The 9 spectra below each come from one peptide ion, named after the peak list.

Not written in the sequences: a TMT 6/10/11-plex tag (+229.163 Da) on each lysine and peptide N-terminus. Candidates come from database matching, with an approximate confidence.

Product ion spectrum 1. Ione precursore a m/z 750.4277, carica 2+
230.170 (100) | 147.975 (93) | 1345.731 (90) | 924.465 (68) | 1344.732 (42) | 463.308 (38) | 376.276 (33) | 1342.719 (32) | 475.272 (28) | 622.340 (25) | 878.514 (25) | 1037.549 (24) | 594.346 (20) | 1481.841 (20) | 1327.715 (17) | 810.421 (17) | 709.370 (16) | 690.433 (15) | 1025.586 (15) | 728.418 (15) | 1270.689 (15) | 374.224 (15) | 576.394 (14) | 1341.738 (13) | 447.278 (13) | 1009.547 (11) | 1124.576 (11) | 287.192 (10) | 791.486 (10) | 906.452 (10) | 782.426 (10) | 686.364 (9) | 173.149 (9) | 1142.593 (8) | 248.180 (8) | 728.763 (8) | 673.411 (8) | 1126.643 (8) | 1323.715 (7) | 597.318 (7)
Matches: {"GSTFSTNISK": 0.99}
Modifications: only the fixed ones | Molecular formula: C60[13C]8H112N14[15N]2O21 | Monoisotopic mass: 1498.8397 Da | Mass error: +0.8 ppm | Taxon: Canis lupus
Matched peaks: y1 +K at 376.276, y2 +S at 463.308, y3 +I at 576.394, y4 +N at 690.433, y5 +T at 791.486, y6 +S at 878.514, y7 +F at 1025.586, y8 +T at 1126.643, b1 +G at 287.192, b2 +S at 374.224, b3 +T at 475.272, b4 +F at 622.340, b5 +S at 709.370, b6 +T at 810.421, b7 +N at 924.465, b8 +I at 1037.549, b9 +S at 1124.576, y4-NH3 at 673.411, b7-H2O at 906.452, a3 at 447.278, a4 at 594.346, a6 at 782.426, a8 at 1009.547, intact tag at 230.170

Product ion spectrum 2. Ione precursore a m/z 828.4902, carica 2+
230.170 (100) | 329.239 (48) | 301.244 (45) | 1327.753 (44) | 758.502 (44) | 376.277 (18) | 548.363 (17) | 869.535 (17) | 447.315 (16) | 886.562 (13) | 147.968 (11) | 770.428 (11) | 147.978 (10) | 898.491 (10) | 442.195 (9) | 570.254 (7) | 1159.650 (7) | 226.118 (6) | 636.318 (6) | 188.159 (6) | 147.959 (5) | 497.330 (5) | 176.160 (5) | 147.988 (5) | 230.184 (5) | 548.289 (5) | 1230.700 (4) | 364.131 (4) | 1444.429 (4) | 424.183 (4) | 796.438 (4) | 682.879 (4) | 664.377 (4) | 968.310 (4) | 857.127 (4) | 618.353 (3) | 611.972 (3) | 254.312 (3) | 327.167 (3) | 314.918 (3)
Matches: {"VPAGTDQPLTAK": 0.99}
Modifications: only the fixed ones | Molecular formula: C68[13C]8H128N16[15N]2O22 | Monoisotopic mass: 1654.9660 Da | Mass error: -0.1 ppm | Taxon: Canis lupus
Matched peaks: y1 +K at 376.277, y2 +A at 447.315, y3 +T at 548.363, y5 +PL at 758.502, y6 +Q at 886.562, y9 +GTD at 1159.650, y10 +A at 1230.700, y11 +P at 1327.753, y11(2+) at 664.377, b1 +V at 329.239, b3 +PA at 497.330, b6 +GTD at 770.428, b7 +Q at 898.491, y6-NH3 at 869.535, a1 at 301.244, internal-QP at 226.118, internal-PAGT at 327.167, internal-TDQP at 442.195, internal-PAGTDQ at 570.254, intact tag at 230.170

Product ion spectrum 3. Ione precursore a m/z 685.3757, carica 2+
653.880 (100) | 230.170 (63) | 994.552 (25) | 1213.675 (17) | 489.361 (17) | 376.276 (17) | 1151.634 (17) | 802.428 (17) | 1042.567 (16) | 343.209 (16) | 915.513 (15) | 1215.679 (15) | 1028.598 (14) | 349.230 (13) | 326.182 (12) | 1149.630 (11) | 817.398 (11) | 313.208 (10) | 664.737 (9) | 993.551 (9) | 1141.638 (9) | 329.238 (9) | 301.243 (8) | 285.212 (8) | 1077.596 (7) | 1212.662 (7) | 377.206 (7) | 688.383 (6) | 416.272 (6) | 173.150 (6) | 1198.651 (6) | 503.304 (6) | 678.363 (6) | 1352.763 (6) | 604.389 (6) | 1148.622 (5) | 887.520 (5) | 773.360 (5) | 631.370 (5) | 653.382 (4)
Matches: {"M[+15.9949]PYEDIK": 0.90}
Modifications: oxidation on M1 | Molecular formula: C56[13C]8H102N10[15N]2O18S | Monoisotopic mass: 1368.7365 Da | Mass error: +0.3 ppm | Taxon: Canis lupus
Matched peaks: y1 +K at 376.276, y2 +I at 489.361, y3 +D at 604.389, y6 +PYE at 993.551, b1 +M[+15.9949] at 377.206, b5-CH4SO at 817.398, precursor-CH4SO(2+) at 653.382, intact tag at 230.170

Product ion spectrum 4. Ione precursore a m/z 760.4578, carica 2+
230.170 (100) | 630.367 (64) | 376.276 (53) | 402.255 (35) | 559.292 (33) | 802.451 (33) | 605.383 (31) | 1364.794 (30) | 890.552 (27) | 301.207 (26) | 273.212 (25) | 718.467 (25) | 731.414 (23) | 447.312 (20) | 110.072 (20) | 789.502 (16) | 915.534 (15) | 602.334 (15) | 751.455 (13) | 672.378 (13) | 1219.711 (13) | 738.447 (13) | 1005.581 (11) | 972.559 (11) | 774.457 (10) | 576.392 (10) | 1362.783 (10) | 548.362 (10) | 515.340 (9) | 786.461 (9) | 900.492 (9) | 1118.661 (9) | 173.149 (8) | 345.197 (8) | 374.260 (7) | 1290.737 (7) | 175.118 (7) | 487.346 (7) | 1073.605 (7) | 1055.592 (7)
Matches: {"ATLDTALGTAK": 0.99}
Modifications: only the fixed ones | Molecular formula: C61[13C]8H120N14[15N]2O21 | Monoisotopic mass: 1518.9023 Da | Mass error: -0.8 ppm | Taxon: Canis lupus
Matched peaks: y1 +K at 376.276, y2 +A at 447.312, y3 +T at 548.362, y4 +G at 605.383, y5 +L at 718.467, y6 +A at 789.502, y7 +T at 890.552, y8 +D at 1005.581, y9 +L at 1118.661, y10 +T at 1219.711, b1 +A at 301.207, b2 +T at 402.255, b3 +L at 515.340, b4 +D at 630.367, b5 +T at 731.414, b6 +A at 802.451, b7 +L at 915.534, b8 +G at 972.559, b9 +T at 1073.605, b9-H2O at 1055.592, a1 at 273.212, a2 at 374.260, a3 at 487.346, a6 at 774.457, precursor-H2O(2+) at 751.455, intact tag at 230.170

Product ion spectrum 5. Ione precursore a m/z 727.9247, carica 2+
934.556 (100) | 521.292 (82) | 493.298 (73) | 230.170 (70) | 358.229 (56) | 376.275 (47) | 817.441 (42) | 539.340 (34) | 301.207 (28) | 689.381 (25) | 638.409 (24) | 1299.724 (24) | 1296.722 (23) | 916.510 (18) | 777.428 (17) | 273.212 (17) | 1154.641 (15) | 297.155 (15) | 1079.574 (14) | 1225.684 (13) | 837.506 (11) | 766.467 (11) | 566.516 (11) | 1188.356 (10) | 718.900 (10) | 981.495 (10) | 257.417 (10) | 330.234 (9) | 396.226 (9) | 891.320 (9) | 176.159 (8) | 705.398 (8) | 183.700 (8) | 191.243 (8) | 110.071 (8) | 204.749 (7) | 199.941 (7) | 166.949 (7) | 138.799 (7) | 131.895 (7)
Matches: {"AGYPAQVYK": 0.99}
Modifications: only the fixed ones | Molecular formula: C63[13C]8H109N13[15N]2O17 | Monoisotopic mass: 1453.8335 Da | Mass error: +0.9 ppm
Matched peaks: y1 +K at 376.275, y2 +Y at 539.340, y3 +V at 638.409, y4 +Q at 766.467, y5 +A at 837.506, y6 +P at 934.556, y8 +GY at 1154.641, b1 +A at 301.207, b2 +G at 358.229, b3 +Y at 521.292, b5 +PA at 689.381, b6 +Q at 817.441, b7 +V at 916.510, b8 +Y at 1079.574, a1 at 273.212, a2 at 330.234, a3 at 493.298, internal-PAQ at 297.155, internal-PAQV at 396.226, intact tag at 230.170

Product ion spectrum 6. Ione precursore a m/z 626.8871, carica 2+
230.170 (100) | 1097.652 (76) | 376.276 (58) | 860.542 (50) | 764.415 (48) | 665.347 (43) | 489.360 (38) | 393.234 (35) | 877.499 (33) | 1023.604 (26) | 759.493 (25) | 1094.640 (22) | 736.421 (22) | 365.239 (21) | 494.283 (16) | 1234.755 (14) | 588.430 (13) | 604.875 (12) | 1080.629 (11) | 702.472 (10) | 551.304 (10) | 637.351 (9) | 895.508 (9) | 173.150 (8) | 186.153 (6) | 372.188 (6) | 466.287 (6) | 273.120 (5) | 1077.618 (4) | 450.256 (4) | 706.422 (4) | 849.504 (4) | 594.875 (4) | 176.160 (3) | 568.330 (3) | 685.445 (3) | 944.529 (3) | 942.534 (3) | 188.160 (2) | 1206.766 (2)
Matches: {"YTGNVIK": 0.99}
Modifications: only the fixed ones | Molecular formula: C52[13C]8H99N11[15N]2O15 | Monoisotopic mass: 1251.7593 Da | Mass error: +0.3 ppm
Matched peaks: y1 +K at 376.276, y2 +I at 489.360, y3 +V at 588.430, y4 +N at 702.472, y5 +G at 759.493, y6 +T at 860.542, b1 +Y at 393.234, b2 +T at 494.283, b3 +G at 551.304, b4 +N at 665.347, b5 +V at 764.415, b6 +I at 877.499, y4-NH3 at 685.445, a1 at 365.239, a2 at 466.287, a4 at 637.351, a5 at 736.421, a6 at 849.504, internal-TGN at 273.120, internal-TGNV at 372.188, intact tag at 230.170

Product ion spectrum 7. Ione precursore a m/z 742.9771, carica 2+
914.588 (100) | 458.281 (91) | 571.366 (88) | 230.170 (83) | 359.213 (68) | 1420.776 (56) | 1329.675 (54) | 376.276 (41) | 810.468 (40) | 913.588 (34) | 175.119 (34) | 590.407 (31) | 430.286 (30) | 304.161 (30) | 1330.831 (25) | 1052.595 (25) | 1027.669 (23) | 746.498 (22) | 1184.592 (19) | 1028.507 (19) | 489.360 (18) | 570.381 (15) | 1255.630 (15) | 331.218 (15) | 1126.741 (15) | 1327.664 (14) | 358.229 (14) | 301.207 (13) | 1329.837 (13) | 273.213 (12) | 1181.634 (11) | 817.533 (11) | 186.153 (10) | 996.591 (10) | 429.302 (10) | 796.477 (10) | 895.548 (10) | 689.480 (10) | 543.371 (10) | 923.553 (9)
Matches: {"EVLPAGVTIK": 0.99}
Modifications: only the fixed ones | Molecular formula: C63[13C]8H123N13[15N]2O18 | Monoisotopic mass: 1483.9380 Da | Mass error: +1.1 ppm | Taxon: Canis lupus
Matched peaks: y1 +K at 376.276, y2 +I at 489.360, y3 +T at 590.407, y4 +V at 689.480, y5 +G at 746.498, y6 +A at 817.533, y7 +P at 914.588, y8 +L at 1027.669, y9 +V at 1126.741, b1 +E at 359.213, b2 +V at 458.281, b3 +L at 571.366, b6 +PAG at 796.477, b7 +V at 895.548, b8 +T at 996.591, a1 at 331.218, a2 at 430.286, a3 at 543.371, intact tag at 230.170

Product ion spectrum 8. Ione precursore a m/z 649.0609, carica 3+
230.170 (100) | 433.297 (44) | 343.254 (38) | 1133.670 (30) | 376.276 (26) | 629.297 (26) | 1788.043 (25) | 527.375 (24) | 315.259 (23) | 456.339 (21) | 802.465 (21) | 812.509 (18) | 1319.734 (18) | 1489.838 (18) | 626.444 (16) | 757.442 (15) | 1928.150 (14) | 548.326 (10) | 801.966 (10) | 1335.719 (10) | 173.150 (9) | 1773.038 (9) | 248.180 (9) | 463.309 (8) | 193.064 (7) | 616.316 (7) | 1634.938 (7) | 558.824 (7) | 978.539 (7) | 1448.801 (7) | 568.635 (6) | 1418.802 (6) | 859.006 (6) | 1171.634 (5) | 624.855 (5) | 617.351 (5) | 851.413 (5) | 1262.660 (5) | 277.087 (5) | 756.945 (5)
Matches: {"ILAVADNNKDGK": 0.99}
Modifications: only the fixed ones | Molecular formula: C77[13C]12H152N19[15N]3O25 | Monoisotopic mass: 1944.1613 Da | Mass error: -0.2 ppm | Taxon: Canis lupus
Matched peaks: y1 +K at 376.276, y2 +G at 433.297, y3 +D at 548.326, y6 +NNK at 1133.670, y7(2+) +D at 624.855, y8 +A at 1319.734, y9 +V at 1418.802, y10 +A at 1489.838, y11(2+) +L at 801.966, b1 +I at 343.254, b2 +L at 456.339, b3 +A at 527.375, b4 +V at 626.444, b6 +AD at 812.509, b10(2+) at 756.945, y6-NH3(2+) at 558.824, a1 at 315.259, intact tag at 230.170

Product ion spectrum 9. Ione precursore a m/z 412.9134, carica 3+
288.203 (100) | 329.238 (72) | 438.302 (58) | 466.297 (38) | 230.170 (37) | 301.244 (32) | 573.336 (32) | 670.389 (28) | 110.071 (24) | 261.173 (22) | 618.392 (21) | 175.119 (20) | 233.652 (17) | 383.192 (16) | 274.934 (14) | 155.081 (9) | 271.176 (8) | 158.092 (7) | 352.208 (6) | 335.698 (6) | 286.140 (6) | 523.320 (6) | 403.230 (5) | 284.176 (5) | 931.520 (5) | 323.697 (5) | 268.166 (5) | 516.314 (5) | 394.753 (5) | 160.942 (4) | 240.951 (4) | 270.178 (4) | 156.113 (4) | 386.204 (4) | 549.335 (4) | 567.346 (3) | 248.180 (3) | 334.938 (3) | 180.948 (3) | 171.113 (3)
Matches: {"VHTPGLDLR": 0.99}
Modifications: only the fixed ones | Molecular formula: C52[13C]4H94N15[15N]O15 | Monoisotopic mass: 1235.7189 Da | Mass error: -0.4 ppm | Taxon: Canis lupus
Matched peaks: y1 +R at 175.119, y2 +L at 288.203, y3 +D at 403.230, y4 +L at 516.314, y5 +G at 573.336, y6 +P at 670.389, y6(2+) at 335.698, b1 +V at 329.238, b2 +H at 466.297, b2(2+) at 233.652, b3 +T at 567.346, b3(2+) at 284.176, y1-NH3 at 158.092, y2-NH3 at 271.176, y3-NH3 at 386.204, b3-H2O at 549.335, b4-H2O(2+) at 323.697, b5-H2O(2+) at 352.208, b7-H2O at 931.520, a1 at 301.244, a2 at 438.302, internal-PG at 155.081, internal-GL at 171.113, internal-PGL at 268.166, internal-GLD at 286.140, internal-PGLD at 383.192, imm(H) at 110.071, intact tag at 230.170

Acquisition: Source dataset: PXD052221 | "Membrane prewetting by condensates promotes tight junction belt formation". Taxon: Canis lupus familiaris. Proteolytic enzyme: trypsin. Recorded on Orbitrap Fusion Lumos.